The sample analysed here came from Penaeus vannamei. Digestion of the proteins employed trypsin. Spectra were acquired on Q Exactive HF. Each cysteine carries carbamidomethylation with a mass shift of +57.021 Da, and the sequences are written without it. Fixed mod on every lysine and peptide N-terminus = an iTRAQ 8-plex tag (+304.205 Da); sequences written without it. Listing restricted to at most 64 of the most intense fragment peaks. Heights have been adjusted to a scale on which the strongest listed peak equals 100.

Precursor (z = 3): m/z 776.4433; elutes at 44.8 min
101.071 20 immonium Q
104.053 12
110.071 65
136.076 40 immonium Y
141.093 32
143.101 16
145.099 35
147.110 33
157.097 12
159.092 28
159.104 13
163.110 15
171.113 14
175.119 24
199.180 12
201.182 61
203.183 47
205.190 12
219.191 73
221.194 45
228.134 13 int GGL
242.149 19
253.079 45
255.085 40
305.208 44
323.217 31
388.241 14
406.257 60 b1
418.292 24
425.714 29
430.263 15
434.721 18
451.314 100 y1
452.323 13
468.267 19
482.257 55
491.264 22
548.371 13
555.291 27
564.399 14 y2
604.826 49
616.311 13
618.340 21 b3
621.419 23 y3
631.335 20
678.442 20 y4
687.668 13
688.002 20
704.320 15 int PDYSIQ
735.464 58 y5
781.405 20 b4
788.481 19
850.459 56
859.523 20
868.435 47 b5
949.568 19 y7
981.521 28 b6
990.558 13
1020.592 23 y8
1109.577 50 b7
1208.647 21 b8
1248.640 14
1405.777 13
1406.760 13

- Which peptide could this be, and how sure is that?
  TPDYSIQVVAVDGGGLK (near certain)